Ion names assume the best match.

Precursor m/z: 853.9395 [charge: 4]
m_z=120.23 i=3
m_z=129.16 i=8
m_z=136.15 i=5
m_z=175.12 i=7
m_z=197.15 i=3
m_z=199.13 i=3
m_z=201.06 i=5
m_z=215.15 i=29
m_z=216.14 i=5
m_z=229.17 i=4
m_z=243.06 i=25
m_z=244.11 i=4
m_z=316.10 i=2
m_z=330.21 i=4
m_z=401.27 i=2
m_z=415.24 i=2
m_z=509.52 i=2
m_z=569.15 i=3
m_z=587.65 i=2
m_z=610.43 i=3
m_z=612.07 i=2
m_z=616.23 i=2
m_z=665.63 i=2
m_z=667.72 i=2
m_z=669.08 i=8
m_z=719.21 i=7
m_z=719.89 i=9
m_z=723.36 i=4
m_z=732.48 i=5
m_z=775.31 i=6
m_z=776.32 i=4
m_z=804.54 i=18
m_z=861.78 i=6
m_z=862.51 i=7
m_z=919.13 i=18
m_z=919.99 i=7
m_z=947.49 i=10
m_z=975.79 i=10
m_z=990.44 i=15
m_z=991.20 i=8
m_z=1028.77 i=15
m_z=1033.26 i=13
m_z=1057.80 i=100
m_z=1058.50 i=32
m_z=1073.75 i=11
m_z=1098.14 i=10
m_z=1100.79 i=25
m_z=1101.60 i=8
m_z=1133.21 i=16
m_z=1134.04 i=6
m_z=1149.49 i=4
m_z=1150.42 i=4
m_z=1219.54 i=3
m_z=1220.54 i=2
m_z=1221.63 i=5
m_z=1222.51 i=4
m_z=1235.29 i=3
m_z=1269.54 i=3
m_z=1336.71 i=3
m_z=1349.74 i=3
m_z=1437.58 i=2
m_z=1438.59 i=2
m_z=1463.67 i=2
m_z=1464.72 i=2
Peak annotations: {"120.23": "immonium F", "136.15": "immonium Y", "175.12": "y1", "201.06": "y3^2", "215.15": "a2", "243.06": "b2", "330.21": "b3", "401.27": "y3", "610.43": "b11^2", "669.08": "y12^2", "719.89": "y13^2", "775.31": "y6", "804.54": "y15^2", "919.13": "y17^2", "947.49": "y8", "975.79": "y18^2", "990.44": "y27^3", "1028.77": "y28^3", "1033.26": "y19^2", "1057.80": "y29^3", "1058.50": "b20-18^2 or y9-17", "1100.79": "y30^3", "1133.21": "y21^2", "1219.54": "b11", "1220.54": "b11 isotope", "1336.71": "y12", "1437.58": "y13", "1438.59": "y13 isotope", "1463.67": "b13", "1464.72": "b13 isotope"}
Rank 1: LESN[Deamidated]YLRGTIAEDLNDGLTGGFKGDNFLLIR [65%] / LESNYLR[Deamidated]GTIAEDLNDGLTGGFKGDNFLLIR [20%] / another sequence or form [15%]

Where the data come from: Protease for the digest: trypsin. Tandem mass spectra were obtained on Orbitrap Fusion by means of HCD fragmentation. The fragment scans are low resolution (about ±0.5 m/z).